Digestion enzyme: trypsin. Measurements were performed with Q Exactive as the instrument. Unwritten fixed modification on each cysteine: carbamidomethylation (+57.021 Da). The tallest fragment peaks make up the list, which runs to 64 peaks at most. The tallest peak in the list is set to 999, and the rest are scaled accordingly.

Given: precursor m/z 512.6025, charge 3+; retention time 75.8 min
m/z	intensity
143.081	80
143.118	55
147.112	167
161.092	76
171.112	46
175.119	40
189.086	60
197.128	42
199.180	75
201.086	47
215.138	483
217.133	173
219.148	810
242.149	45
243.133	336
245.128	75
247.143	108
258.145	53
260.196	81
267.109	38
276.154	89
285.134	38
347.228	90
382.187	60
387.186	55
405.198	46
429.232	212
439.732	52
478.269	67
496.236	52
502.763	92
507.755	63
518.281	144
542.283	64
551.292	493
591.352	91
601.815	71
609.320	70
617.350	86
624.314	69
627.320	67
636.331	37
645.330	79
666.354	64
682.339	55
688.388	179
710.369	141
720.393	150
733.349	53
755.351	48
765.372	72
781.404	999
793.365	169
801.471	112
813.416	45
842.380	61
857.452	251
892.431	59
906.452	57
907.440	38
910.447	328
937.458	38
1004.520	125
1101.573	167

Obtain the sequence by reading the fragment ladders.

From precursor m/z 512.6025 and charge 3+, the neutral mass comes to 1534.786 Da.

y ladder, starting at 19.018 for water plus a proton, read from the C-terminus:
y1 147.112: +128.094 = K
y2 260.196: +113.084 = L/I
y3 347.228: +87.032 = S
y4 478.269: +131.041 = M
y5 591.352: +113.083 = L/I
y6 720.393: +129.041 = E
y7 857.452: +137.059 = H
y8 1004.520: +147.068 = F
y9 1101.573: +97.053 = P
Subtracting the last y ion from MH+: 434.22 = residues left unassigned

From these steps alone: [gap 434.22]PFHELMSLK. L = Leu or Ile.

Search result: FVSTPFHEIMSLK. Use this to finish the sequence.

Gap 434.22 -> FVST (434.217)
The whole peptide comes to 1534.785 Da, against 1534.786 measured.

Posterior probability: 99%
Fragment ions: 147.112 -> y1; 219.148 -> a2; 247.143 -> b2; 260.196 -> y2; 347.228 -> y3; 382.187 -> int(PFH); 429.232 -> y7(2+); 478.269 -> y4; 502.763 -> y8(2+); 542.283 -> y9-H2O(2+); 551.292 -> y9(2+); 591.352 -> y5; 601.815 -> y10(2+); 624.314 -> int(PFHEI); 636.331 -> y11-H2O(2+); 645.330 -> y11(2+); 720.393 -> y6; 755.351 -> int(PFHEIM); 857.452 -> y7; 1004.520 -> y8; 1101.573 -> y9